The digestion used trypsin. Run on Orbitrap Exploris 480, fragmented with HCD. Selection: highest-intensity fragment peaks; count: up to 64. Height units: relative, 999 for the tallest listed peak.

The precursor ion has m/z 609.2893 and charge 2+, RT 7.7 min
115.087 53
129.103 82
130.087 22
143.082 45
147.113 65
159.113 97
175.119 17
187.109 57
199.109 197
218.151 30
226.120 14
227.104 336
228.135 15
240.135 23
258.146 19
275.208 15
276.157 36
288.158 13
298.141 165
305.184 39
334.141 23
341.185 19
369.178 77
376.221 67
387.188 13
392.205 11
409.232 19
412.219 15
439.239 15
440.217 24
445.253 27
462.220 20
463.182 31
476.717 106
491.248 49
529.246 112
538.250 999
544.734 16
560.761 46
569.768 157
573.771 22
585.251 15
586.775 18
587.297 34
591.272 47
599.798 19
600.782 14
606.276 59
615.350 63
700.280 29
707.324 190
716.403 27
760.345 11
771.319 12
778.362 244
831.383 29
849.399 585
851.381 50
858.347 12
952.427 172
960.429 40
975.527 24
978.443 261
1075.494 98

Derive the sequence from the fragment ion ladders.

For the precursor at m/z 609.2893 in charge state 2+, the neutral mass is 1216.564 Da.

y ladder as read from the C-terminus, with water plus a proton (19.018) as the base:
y1 147.113: +128.095 = K
y2 218.151: +71.038 = A
y3 305.184: +87.033 = S
y4 376.221: +71.037 = A
y5 491.248: +115.027 = D
y6 606.276: +115.028 = D
y7 707.324: +101.048 = T
y8 778.362: +71.038 = A
y9 849.399: +71.037 = A
y10 978.443: +129.044 = E
y11 1075.494: +97.051 = P
From the final y ion to the whole peptide (MH+): 142.08 = perhaps A + A

The b-ion series, read from the N-terminus, with a start of 1.007 (one proton):
b2 143.082: +142.075 = perhaps A + A
b3 240.135: +97.053 = P
b4 369.178: +129.043 = E
b5 440.217: +71.039 = A

What the steps support is [gap 142.075]PEAATDDASAK; they leave the rest open.

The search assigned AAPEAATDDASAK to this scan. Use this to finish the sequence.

142.075 Da is AA, whose residues add up to 142.074.
Total: 1216.557 Da calculated, 1216.564 Da from the precursor.

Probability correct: 0.99
Identified fragments: 115.087 a2; 129.103 y1-H2O; 130.087 y1-NH3; 143.082 b2; 147.113 y1; 199.109 internal PE-CO; 218.151 y2; 227.104 internal PE; 240.135 b3; 288.158 y3-NH3; 298.141 internal APE; 305.184 y3; 341.185 a4; 369.178 b4; 376.221 y4; 412.219 a5; 440.217 b5; 491.248 y5; 529.246 y11-H2O(2+); 538.250 y11(2+); 573.771 y12(2+); 585.251 internal PEAATD; 606.276 y6; 707.324 y7; 760.345 y8-H2O; 778.362 y8; 831.383 y9-H2O; 849.399 y9; 960.429 y10-H2O; 978.443 y10; 1075.494 y11